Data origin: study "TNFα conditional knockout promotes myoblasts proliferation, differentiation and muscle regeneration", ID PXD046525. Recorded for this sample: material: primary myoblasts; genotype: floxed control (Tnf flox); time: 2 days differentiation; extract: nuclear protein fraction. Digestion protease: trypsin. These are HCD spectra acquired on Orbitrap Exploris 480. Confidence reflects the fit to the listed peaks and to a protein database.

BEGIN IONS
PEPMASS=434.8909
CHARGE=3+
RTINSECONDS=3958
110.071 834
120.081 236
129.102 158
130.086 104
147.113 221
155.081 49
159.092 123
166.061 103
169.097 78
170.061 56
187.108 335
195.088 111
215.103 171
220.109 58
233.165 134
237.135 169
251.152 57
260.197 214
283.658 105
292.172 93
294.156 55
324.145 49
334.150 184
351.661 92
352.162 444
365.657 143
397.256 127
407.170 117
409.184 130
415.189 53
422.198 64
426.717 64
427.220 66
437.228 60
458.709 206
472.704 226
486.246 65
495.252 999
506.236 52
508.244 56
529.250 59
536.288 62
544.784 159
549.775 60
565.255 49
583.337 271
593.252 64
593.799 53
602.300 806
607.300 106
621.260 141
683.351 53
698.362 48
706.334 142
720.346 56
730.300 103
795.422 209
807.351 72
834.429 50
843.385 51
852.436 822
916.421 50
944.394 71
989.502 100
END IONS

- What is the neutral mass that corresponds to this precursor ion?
  The value is 1301.651 Da, the product of (m/z − 1.00728) and 3.

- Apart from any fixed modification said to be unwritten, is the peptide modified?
  No.

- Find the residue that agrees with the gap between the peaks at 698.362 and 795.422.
  Between the peaks lies a gap of 97.060, matching proline (P), for which the residue mass is 97.053.

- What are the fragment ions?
  147.11 = y1+ +K | 260.20 = y2+ +L | 397.26 = y3+ +H | 583.34 = y4+ +W | 292.17 = y4++ | 698.36 = y5+ +D | 795.42 = y6+ +P | 852.44 = y7+ +G | 989.50 = y8+ +H | 495.25 = y8++ | 544.78 = y9++ +V | 602.30 = y10++ +D | 215.10 = b2+ +VD | 129.10 = y1-H2O+ | 130.09 = y1-NH3+ | 283.66 = y4-NH3++ | 834.43 = y7-H2O+ | 486.25 = y8-H2O++ | 351.66 = b7-H2O++ | 187.11 = a2+ | 155.08 = int(GP) | 195.09 = int(HG) | 237.14 = int(VH) | 251.15 = int(HL) | 294.16 = int(VHG) | 324.15 = int(WH) | 352.16 = int(DVH) | 407.17 = int(HGPD) | 409.18 = int(DVHG) | 437.23 = int(WHL) | 110.07 = Imm-H | 159.09 = Imm-W

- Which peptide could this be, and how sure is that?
  VDVHGPDWHLK
Est. probability: 99%
Could also be: nothing close

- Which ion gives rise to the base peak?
  That's y8++ at m/z 495.252, in other words the last 8 residues (HGPDWHLK), charge 2+.

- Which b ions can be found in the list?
  b2.